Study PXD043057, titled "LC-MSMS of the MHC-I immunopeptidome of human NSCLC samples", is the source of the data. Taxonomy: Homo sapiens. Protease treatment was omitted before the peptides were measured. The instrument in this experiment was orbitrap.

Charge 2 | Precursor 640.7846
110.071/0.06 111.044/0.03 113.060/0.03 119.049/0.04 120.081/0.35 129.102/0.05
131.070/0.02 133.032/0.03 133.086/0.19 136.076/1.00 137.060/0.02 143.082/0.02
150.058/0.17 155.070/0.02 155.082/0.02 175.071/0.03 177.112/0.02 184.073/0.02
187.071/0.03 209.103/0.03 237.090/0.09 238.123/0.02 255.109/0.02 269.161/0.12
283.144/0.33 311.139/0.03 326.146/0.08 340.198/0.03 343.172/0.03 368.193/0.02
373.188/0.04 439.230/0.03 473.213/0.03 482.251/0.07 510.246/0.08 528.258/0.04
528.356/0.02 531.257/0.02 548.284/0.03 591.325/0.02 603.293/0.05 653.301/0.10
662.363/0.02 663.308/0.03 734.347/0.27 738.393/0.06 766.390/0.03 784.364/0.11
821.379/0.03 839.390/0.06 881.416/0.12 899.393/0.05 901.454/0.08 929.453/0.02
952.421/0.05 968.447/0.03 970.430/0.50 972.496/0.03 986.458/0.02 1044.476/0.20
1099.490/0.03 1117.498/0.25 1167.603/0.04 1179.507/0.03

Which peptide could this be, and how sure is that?
YFADRLYDSM, 0.99

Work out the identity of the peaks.
120.081: immonium F; 136.076: immonium Y; 150.058: y1; 187.071: AD internal; 237.090: y2; 283.144: a2; 311.139: b2; 343.172: ADR internal; 548.284: DRLY internal; 653.301: b5; 738.393: a6; 766.390: b6; 784.364: y6; 899.393: y7; 901.454: a7; 929.453: b7; 952.421: y8-H2O; 970.430: y8; 1044.476: b8; 1099.490: y9-H2O; 1117.498: y9

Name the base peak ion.
m/z 136.076, ion immonium Y, the immonium ion of tyrosine.

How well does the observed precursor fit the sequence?
The theoretical value, m/z 640.7844, yields a relative error of +0.3 ppm.